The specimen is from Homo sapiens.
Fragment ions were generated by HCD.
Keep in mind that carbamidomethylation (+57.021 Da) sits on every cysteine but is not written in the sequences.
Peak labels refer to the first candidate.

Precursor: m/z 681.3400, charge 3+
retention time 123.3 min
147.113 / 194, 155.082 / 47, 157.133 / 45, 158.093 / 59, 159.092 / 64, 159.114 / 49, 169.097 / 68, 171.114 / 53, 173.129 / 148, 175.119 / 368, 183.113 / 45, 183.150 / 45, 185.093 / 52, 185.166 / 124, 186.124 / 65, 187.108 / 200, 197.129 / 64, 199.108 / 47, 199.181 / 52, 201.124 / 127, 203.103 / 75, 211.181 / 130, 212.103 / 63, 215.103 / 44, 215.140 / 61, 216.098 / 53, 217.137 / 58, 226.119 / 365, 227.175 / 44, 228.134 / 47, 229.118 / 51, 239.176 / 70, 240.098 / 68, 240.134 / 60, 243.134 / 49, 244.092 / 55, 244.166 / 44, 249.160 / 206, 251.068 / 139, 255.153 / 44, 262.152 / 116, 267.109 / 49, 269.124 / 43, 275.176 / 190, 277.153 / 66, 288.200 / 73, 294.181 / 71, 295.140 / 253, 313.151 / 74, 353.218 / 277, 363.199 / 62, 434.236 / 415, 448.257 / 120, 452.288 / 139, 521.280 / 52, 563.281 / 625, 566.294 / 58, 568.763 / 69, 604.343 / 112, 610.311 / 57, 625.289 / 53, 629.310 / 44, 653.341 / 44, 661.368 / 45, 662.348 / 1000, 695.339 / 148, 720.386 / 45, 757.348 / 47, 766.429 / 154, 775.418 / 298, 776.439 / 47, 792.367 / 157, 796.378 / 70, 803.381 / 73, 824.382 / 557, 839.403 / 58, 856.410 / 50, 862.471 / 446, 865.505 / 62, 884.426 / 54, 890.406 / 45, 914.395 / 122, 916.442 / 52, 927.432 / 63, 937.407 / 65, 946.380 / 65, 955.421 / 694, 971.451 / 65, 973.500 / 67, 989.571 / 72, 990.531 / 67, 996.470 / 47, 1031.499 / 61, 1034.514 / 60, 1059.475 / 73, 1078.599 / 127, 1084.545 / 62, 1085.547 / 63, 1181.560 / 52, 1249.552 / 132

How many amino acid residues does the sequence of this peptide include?
A total of 18 residues.

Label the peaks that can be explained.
{"y1": 175.119, "y2": 262.152, "y3": 363.199, "y4": 434.236, "y5": 563.281, "y6": 662.348, "y8": 862.471, "y9": 990.531, "b2": 215.103, "b5": 566.294, "b6": 695.339, "b7": 824.382, "b8": 955.421, "y1-NH3": 158.093, "y9-NH3": 973.500, "b8-H2O": 937.407, "b11-H2O": 1249.552, "b11-H2O^2": 625.289, "b14-NH3^2": 796.378, "a2": 187.108, "a8": 927.432, "internal-SI-CO": 173.129, "internal-SI-H2O": 183.113, "internal-LT-H2O": 197.129, "internal-SI": 201.124, "internal-LT": 215.140, "internal-QS": 216.098, "internal-PQ": 226.119, "internal-DL": 229.118, "internal-HE": 267.109, "internal-PQS-H2O": 295.140, "internal-PQS": 313.151}

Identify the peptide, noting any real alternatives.
VDLTHEEMPQSIVEATSR (fairly confident, 90%)

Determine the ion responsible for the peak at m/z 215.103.
At m/z 215.103: b2, corresponding to the first 2 residues (VD), charge 1+.

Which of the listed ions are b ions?
b2, b5, b6, b7 and b8.

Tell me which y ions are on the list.
y1, y2, y3, y4, y5, y6, y8 and y9.

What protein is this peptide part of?
Large ribosomal subunit protein uL4m (MRPL4, Q9BYD3), residues 219 to 236.